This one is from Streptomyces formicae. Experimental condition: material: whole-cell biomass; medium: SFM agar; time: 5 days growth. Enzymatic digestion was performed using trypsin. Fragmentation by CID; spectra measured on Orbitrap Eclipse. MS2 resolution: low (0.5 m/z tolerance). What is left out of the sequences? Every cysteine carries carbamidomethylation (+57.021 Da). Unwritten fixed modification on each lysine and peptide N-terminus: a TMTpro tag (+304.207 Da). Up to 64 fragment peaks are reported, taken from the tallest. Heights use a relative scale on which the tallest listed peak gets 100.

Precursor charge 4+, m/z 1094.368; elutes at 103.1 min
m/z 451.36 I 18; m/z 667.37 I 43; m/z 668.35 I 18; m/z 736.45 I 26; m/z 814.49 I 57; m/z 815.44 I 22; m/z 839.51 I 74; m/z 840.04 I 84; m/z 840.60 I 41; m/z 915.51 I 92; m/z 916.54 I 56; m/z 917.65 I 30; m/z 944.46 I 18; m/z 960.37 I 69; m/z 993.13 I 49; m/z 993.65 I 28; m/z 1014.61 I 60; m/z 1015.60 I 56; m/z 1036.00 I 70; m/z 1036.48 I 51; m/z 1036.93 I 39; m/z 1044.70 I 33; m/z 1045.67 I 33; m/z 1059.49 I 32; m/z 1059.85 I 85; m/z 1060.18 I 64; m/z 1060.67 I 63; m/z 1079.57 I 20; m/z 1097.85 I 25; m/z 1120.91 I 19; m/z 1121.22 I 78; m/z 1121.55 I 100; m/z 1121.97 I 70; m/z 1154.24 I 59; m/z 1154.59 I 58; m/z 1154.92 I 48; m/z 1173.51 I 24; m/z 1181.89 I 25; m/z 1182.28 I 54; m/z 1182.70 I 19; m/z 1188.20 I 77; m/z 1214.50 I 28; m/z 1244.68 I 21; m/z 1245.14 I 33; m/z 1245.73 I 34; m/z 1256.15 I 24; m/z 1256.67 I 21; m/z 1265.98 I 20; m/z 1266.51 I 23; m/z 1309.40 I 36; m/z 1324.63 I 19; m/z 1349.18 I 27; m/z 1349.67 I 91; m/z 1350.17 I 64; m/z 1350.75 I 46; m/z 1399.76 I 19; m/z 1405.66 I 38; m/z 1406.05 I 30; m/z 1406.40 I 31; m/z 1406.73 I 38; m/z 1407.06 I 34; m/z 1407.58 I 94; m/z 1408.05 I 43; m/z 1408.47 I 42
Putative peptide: VSSGTPVITVKPNSAAVEAAPAAGAVEALAVTFSEK plus a sodium ion in place of a proton (+21.982 Da), site not determined
Match confidence: 40%
Labelled peaks: 915.51 (y5); 1349.67 (y25++); 1059.85 (b16++); 839.51 (b11++); 1014.61 (y6); 814.49 (y4); 916.54 (y5 M+1); 667.37 (y3); 1245.73 (b10); 1045.67 (b8); 1245.14 (b20++); 736.45 (b5); 1173.51 (b18++); 1266.51 (y33+++); 1079.57 (y19++); 1324.63 (y35+++); 451.36 (y1); 668.35 (y3 M+1)